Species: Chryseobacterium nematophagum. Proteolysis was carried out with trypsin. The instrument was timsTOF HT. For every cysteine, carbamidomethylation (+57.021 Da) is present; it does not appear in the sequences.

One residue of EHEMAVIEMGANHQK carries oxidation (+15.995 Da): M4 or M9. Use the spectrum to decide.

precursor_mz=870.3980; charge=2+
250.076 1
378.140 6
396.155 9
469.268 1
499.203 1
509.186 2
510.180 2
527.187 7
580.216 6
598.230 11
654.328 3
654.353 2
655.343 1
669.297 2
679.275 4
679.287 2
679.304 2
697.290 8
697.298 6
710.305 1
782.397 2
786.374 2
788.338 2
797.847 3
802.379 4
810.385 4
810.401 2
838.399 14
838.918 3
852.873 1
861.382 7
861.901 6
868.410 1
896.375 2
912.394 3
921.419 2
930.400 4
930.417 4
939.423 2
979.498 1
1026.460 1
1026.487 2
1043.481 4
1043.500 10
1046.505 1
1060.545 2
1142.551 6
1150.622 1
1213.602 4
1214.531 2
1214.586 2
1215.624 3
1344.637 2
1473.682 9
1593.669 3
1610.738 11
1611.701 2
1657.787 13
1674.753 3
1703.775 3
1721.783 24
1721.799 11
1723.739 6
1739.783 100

Modification at M9 explains b4 at 527.187, b5 at 598.230 and y9 at 1043.500; modification at M4 does not. site: M9 | peptide: EHEMAVIEM[Oxidation]GANHQK.

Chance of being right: 0.99
Peak annotations:
1739.783: p
838.399: p-CH4SO²⁺
1610.738: y14
598.230: b5
1043.500: y9
1473.682: y13
396.155: b3
527.187: b4
861.382: p-H2O²⁺
697.298: b6
580.216: b5-H2O
1142.551: y10
378.140: b3-H2O
930.417: y8
810.385: b7
1213.602: y11
654.328: y6
1593.669: b14
912.394: y8-H2O
1214.531: b11
788.338: b14-H2O²⁺
509.186: b4-H2O
1344.637: y12
921.419: b8-H2O
679.287: b6-H2O
939.423: b8
1026.460: y9-NH3
979.498: y9-CH4SO